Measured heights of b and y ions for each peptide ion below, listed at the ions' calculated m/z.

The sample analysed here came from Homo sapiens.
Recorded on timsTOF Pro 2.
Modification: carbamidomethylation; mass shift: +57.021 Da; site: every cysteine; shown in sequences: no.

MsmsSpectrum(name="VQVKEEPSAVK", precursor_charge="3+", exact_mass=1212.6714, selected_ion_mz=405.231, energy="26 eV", peak_mz=[327.203, 444.245, 449.237, 501.303, 584.340, 630.346, 713.383, 759.388, 887.483, 968.505, 986.552], RelativeIntensity=[302, 637, 409, 730, 409, 339, 125, 999, 516, 409, 297], assignment=["b3", "y8^2+", "b8^2+", "y5", "b5", "y6", "b6", "y7", "y8", "b9", "y9"])

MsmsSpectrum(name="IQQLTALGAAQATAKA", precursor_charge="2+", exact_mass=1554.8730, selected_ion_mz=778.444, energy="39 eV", peak_mz=[218.150, 242.150, 289.187, 370.208, 390.235, 461.272, 483.293, 584.340, 589.330, 655.377, 660.367, 731.405, 768.461, 788.426, 825.483, 896.520, 901.510, 967.557, 972.547, 1073.595, 1095.616, 1166.653, 1186.679, 1267.700, 1314.738], RelativeIntensity=[103, 195, 203, 619, 135, 218, 290, 380, 201, 539, 212, 349, 152, 999, 24, 103, 536, 95, 348, 677, 105, 68, 225, 52, 262], assignment=["y2", "b2", "y3", "b3", "y4", "y5", "b4", "b5", "y6", "b6", "y7", "y8", "b7", "y9", "b8", "b9", "y10", "b10", "y11", "y12", "b11", "b12", "y13", "b13", "y14"])

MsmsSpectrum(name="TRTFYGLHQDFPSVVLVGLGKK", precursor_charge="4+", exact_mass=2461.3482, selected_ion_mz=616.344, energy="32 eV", peak_mz=[301.205, 357.747, 407.281, 445.313, 502.335, 506.272, 548.858, 552.783, 601.403, 610.296, 669.336, 679.906, 683.831, 714.487, 726.357, 732.357, 775.873, 813.556, 825.407, 839.441, 874.941, 897.517, 912.624, 931.483, 976.500, 999.656, 1096.709, 1104.558, 1219.585, 1243.777, 1366.654], RelativeIntensity=[225, 182, 216, 330, 594, 127, 210, 300, 671, 544, 127, 127, 999, 514, 136, 209, 487, 467, 569, 112, 168, 157, 132, 132, 162, 86, 146, 80, 91, 118, 64], assignment=["y6^2+", "y7^2+", "y8^2+", "y4", "y5", "b4", "y11^2+", "b9^2+", "y6", "b10^2+", "b5", "y13^2+", "b11^2+", "y7", "b6", "b12^2+", "b13^2+", "y8", "b14^2+", "b7", "b15^2+", "y17^2+", "y9", "b16^2+", "b8", "y10", "y11", "b9", "b10", "y12", "b11"])

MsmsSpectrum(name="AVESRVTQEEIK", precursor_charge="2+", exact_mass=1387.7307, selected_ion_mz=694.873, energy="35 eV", peak_mz=[260.197, 389.239, 518.282, 642.357, 743.405, 846.457, 871.463, 1000.506, 1089.590, 1129.548, 1218.632, 1242.632], RelativeIntensity=[941, 903, 999, 221, 490, 643, 903, 903, 432, 759, 817, 509], assignment=["y2", "y3", "y4", "b6", "b7", "y7", "b8", "b9", "y9", "b10", "y10", "b11"])

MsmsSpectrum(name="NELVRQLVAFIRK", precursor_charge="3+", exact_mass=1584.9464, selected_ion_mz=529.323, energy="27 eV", peak_mz=[244.093, 317.705, 357.177, 370.706, 416.298, 423.782, 427.248, 476.782, 487.811, 512.301, 563.366, 565.861, 585.835, 612.346, 615.396, 634.404, 671.938, 733.472, 736.459, 740.405, 846.556, 853.489, 952.557, 1023.595], RelativeIntensity=[224, 312, 149, 631, 156, 305, 328, 255, 260, 260, 445, 314, 20, 163, 710, 635, 999, 81, 267, 414, 240, 321, 201, 165], assignment=["b2", "y5^2+", "b3", "b6^2+", "y3", "y7^2+", "b7^2+", "b8^2+", "y8^2+", "b9^2+", "y4", "y9^2+", "b10^2+", "b5", "y10^2+", "y5", "y11^2+", "y6", "y12^2+", "b6", "y7", "b7", "b8", "b9"])

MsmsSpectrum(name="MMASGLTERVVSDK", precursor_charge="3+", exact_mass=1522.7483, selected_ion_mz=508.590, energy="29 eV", peak_mz=[262.140, 334.125, 349.172, 448.240, 523.796, 547.309, 552.306, 591.263, 595.822, 631.341, 692.311, 696.861, 703.410, 832.452, 933.500, 1046.584, 1103.605, 1190.638], RelativeIntensity=[593, 467, 255, 424, 579, 164, 631, 221, 796, 930, 324, 999, 268, 246, 420, 121, 484, 350], assignment=["y2", "b3", "y3", "y4", "y9^2+", "y5", "y10^2+", "b6", "y11^2+", "y12^2+", "b7", "y13^2+", "y6", "y7", "y8", "y9", "y10", "y11"])

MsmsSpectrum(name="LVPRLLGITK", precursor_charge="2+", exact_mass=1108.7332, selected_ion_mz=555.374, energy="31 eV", peak_mz=[248.160, 418.266, 466.314, 531.350, 579.398, 644.434, 692.482, 749.503, 800.535, 862.587, 897.588, 963.635, 996.656], RelativeIntensity=[226, 176, 218, 101, 112, 319, 714, 262, 176, 446, 999, 342, 145], assignment=["y2", "y4", "b4", "y5", "b5", "y6", "b6", "b7", "y7", "b8", "y8", "b9", "y9"])

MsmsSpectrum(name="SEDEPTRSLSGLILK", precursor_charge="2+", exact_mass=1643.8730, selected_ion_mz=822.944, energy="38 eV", peak_mz=[373.281, 630.419, 743.503, 830.535, 902.385, 1102.501, 1159.523, 1184.736, 1272.607, 1313.779, 1385.691, 1498.775], RelativeIntensity=[999, 474, 584, 755, 237, 474, 311, 422, 903, 459, 81, 326], assignment=["y3", "y6", "y7", "y8", "b8", "b10", "b11", "y11", "b12", "y12", "b13", "b14"])